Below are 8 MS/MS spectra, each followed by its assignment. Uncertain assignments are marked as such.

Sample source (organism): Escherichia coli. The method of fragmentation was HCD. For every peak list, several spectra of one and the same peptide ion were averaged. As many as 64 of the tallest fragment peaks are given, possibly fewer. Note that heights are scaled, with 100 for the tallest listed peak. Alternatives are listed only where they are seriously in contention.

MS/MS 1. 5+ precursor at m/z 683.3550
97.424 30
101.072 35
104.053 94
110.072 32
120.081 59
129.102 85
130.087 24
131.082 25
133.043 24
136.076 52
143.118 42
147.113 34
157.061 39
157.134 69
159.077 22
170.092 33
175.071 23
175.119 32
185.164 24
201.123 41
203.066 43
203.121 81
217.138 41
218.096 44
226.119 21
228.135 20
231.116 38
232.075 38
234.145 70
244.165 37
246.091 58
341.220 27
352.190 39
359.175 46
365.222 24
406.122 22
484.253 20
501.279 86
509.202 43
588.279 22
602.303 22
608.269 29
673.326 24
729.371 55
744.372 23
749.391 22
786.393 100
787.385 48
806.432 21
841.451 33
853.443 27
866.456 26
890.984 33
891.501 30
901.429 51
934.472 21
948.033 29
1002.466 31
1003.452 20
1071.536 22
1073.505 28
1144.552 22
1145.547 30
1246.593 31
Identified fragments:
ion	m/z
y1 +K	147.11
y2 +S	234.15
y4 +C(+57.02)D	509.20
y5 +V	608.27
y14 2+	806.43
y16 2+ +VA	891.50
y17 2+ +L	948.03
b2 +MV	231.12
b7	602.30
b8 +A	673.33
b9 +A	744.37
y1-H2O	129.10
y1-NH3	130.09
a2	203.12
internal VALG	341.22
internal VVC(+57.02)	359.18
imm(Q)	101.07
imm(M)	104.05
imm(H)	110.07
imm(C(cam))	133.04
Sequence: MVVSGAGAAAIAC(+57.02)MN(+0.98)LLVALGLQKHN(+0.98)IVVC(+57.02)DSK
Match confidence: leaning, 80%
Competing matches: MVVSGAGAAAIAC(+57.02)MN(+0.98)LLVALGLQ(+0.98)KHNIVVC(+57.02)DSK - doubtful, 5%
These differ only in where the modification sits.

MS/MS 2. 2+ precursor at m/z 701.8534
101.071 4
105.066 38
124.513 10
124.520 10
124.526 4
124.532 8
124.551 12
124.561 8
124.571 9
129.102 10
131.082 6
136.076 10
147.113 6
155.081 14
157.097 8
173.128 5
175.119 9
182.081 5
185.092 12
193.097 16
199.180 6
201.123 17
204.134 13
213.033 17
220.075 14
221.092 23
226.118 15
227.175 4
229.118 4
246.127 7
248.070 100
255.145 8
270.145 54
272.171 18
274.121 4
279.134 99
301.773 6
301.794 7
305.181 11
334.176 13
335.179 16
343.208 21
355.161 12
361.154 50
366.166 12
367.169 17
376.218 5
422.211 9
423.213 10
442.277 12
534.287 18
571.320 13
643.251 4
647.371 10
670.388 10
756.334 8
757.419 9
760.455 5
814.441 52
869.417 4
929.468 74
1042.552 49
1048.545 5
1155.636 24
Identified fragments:
ion	m/z
y1 +K	147.11
y2 +G	204.13
y3 +T	305.18
y4 +A	376.22
y6 +GT	534.29
y7 +I	647.37
y8 +L	760.46
y10 +C(+57.02)Q	1048.55
b2 +PG	155.08
b3 +A	226.12
b4 +E	355.16
b6 +C(+57.02)Q	643.25
b7 +L	756.33
b8 +I	869.42
y1-H2O	129.10
imm(Q)	101.07
Sequence: PGAEC(+57.02)QLIGTATGK
Match confidence: fairly confident, 90%
Competing matches: none

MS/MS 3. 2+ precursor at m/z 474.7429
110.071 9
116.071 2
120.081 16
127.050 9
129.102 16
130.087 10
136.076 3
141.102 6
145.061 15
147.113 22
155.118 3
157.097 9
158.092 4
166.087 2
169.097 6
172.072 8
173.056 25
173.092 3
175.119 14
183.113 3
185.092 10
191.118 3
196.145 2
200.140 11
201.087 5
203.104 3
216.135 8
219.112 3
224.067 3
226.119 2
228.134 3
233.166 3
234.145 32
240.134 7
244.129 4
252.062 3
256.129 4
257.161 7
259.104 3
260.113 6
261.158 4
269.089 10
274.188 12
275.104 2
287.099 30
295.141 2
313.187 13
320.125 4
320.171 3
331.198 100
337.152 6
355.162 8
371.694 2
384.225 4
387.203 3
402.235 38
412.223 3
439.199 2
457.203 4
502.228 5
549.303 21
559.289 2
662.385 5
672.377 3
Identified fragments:
ion	m/z
y1 +K	147.11
y2 +S	234.15
y3 +P	331.20
y4 +A	402.24
y5 +F	549.30
y6 +I	662.39
b2 +DG	173.06
b3 +N	287.10
y1-H2O	129.10
y1-NH3	130.09
y2-H2O	216.14
y3-H2O	313.19
y4-H2O	384.23
b3-H2O	269.09
a2	145.06
a3	259.10
internal AP-CO	141.10
internal PS-CO	157.10
internal AP	169.10
internal GN	172.07
internal PS	185.09
internal FA-CO	191.12
internal NI-CO	200.14
internal FA	219.11
internal NI	228.13
internal IF-CO	233.17
internal APS	256.13
internal IF	261.16
imm(F)	120.08
Sequence: DGNIFAPSK
Match confidence: fairly confident, 85%
Competing matches: none

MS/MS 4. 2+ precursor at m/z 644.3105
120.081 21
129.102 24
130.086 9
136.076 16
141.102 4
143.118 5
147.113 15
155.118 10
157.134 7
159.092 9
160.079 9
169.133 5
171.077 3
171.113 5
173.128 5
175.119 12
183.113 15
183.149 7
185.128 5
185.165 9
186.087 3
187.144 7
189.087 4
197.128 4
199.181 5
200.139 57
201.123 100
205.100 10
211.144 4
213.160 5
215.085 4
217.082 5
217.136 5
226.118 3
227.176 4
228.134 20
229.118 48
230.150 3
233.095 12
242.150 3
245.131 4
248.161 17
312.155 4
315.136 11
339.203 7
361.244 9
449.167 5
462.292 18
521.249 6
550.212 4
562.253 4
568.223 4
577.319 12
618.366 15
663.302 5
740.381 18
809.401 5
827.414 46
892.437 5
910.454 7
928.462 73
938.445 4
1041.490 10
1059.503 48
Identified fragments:
ion	m/z
y1 +K	147.11
y2 +T	248.16
y3 +L	361.24
y4 +T	462.29
y5 +D	577.32
y6 +Y	740.38
y7 +S	827.41
y8 +T	928.46
y9 +M	1059.50
b2 +N(+0.98)L	229.12
y1-H2O	129.10
y1-NH3	130.09
y2-H2O	230.15
y7-H2O	809.40
y8-H2O	910.45
y9-H2O	1041.49
y9-H2O 2+	521.25
a2	201.12
internal TS-H2O	171.08
internal TS	189.09
internal MT-CO	205.10
internal MT-H2O	215.09
internal DT	217.08
internal LM-CO	217.14
internal MT	233.10
internal LM	245.13
imm(Y)	136.08
Sequence: N(+0.98)LMTSYDTLTK
Match confidence: confident, 99%
Competing matches: none

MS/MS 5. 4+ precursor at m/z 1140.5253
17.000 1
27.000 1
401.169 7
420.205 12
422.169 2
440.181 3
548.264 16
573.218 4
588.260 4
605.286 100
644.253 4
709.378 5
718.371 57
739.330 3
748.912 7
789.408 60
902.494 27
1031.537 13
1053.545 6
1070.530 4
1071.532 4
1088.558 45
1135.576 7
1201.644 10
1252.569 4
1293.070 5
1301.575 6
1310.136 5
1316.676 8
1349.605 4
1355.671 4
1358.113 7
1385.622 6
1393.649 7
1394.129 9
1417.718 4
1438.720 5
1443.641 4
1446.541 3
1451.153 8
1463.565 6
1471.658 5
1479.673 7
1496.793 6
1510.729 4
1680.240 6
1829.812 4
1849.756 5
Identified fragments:
ion	m/z
y3 +NMR	420.21
y4 +Q	548.26
y5 +G	605.29
y6 +L	718.37
y7 +A	789.41
y8 +L	902.49
y9 +E	1031.54
y10 +G	1088.56
y11 +L	1201.64
y12 +D	1316.68
y13 +T	1417.72
b12	1463.57
b16	1849.76
b23 2+	1301.58
b24 2+ +L	1358.11
b26 2+ +AD	1451.15
y5-NH3	588.26
y10-NH3	1071.53
b12-NH3	1446.54
b23-NH3 2+	1293.07
b24-NH3 2+	1349.61
internal PSTD	401.17
Sequence: N(+0.98)QN(+0.98)TC(+57.02)IN(+0.98)QMPC(+57.02)VSLGEPVERGDVLADGPSTDLGELALGQNMR
Match confidence: fairly confident, 90%
Competing matches: none

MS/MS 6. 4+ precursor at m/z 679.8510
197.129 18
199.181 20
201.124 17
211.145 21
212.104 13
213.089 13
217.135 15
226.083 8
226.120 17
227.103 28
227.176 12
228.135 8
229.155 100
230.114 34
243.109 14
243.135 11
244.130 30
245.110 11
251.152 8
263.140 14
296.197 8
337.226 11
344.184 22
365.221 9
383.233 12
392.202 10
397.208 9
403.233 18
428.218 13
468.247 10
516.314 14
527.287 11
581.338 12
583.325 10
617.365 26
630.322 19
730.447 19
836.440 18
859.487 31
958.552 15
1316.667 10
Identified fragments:
ion	m/z
y5	403.23
y6 +L	516.31
y7 +T	617.37
y8 +L	730.45
y9 +E	859.49
y10 +V	958.55
y13 +NDE	1316.67
b2 +NQ	243.11
y2-NH3	201.12
b2-NH3	226.08
internal GAV	228.14
internal ELT	344.18
Sequence: NQLTGTVSAVAMGAVNDEVELTLAGGAK
Match confidence: fairly confident, 90%
Competing matches: none

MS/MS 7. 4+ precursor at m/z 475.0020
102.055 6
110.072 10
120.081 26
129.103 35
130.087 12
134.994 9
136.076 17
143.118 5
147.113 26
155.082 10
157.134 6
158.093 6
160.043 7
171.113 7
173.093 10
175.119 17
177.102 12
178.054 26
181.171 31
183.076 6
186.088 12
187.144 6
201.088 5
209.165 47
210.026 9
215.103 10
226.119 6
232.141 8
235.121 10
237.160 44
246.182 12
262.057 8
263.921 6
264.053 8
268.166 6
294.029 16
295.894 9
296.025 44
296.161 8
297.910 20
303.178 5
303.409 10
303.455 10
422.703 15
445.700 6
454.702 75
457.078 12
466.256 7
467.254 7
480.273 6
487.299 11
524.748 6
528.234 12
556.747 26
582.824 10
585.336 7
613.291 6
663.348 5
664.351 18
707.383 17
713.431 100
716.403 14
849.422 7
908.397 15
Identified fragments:
ion	m/z
y1 +R	175.12
y4 +HAP	480.27
y6 +HV	716.40
y10 2+	582.82
y1-NH3	158.09
y8-NH3 2+	467.25
imm(H)	110.07
Sequence: M(+15.99)NTIASVTLPHHVHAPR
Match confidence: leaning, 80%
Competing matches: ADEQRSAEILDRIPAGR - doubtful, 5%
The fragments do not clearly separate these candidates.

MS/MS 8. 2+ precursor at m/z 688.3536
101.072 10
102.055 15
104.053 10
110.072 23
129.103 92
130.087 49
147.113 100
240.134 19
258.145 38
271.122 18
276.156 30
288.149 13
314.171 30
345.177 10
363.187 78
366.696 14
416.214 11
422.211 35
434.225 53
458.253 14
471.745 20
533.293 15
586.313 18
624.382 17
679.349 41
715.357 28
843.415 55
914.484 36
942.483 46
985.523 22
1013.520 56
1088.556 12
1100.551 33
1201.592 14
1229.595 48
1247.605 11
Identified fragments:
ion	m/z
y1 +K	147.11
y2 +E	276.16
y3 +S	363.19
y4 +A	434.23
y5 +V	533.29
y10	1088.56
b2 +MR	288.15
b4 +AV	458.25
b5 +Q	586.31
b6 +E	715.36
b7 +Q	843.42
b7 2+	422.21
b8 +V	942.48
b8 2+	471.75
b9 +A	1013.52
b10 +S	1100.55
b11 +E	1229.60
y1-H2O	129.10
y1-NH3	130.09
y2-H2O	258.15
y3-H2O	345.18
y4-H2O	416.21
b2-NH3	271.12
a8	914.48
a9	985.52
a11	1201.59
prec-H2O 2+	679.35
imm(Q)	101.07
imm(E)	102.06
imm(M)	104.05
Sequence: MRAVQEQVASEK
Match confidence: confident, 99%
Competing matches: none